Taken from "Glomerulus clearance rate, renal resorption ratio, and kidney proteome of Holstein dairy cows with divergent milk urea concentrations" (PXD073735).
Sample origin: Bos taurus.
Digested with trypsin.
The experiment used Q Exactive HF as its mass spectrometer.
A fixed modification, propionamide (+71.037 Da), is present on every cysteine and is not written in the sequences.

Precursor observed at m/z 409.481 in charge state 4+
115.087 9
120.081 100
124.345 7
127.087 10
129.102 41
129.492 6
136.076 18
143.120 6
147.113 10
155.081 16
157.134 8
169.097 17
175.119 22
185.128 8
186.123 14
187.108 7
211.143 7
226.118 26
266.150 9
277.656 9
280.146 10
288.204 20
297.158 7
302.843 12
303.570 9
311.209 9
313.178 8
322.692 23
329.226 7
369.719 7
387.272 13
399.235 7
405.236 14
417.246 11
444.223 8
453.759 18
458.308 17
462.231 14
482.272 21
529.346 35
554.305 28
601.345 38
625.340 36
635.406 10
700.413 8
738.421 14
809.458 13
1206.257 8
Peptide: FGKEPLGPALAHELR 0.99
Theoretical neutral mass: 1633.8940 Da; Explained intensity: 62%; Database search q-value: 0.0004; Protein match: Methanethiol oxidase (SELENBP1, Q2KJ32); Protein positions: 446-460; Species: Bos taurus; Neutral mass: 1633.895 Da; Order not shown by the fragments: F1-E4
Annotation: y1 +R = 175.119 | y2 +L = 288.204 | y3 +E = 417.246 | y4 +H = 554.305 | y4++ = 277.656 | y5 +A = 625.340 | y5++ = 313.178 | y6 +L = 738.421 | y6++ = 369.719 | y7 +A = 809.458 | y7++ = 405.236 | y8++ +P = 453.759 | y8+++ = 302.843 | y9++ +G = 482.272 | b4 = 462.231 | b5++ +P = 280.146 | y3-H2O = 399.235 | b4-H2O = 444.223 | internal GP-CO = 127.087 | internal GP = 155.081 | internal AL-CO = 157.134 | internal PA = 169.097 | internal AL = 185.128 | internal GK = 186.123 | internal PL = 211.143 | internal GPA = 226.118 | imm(F) = 120.081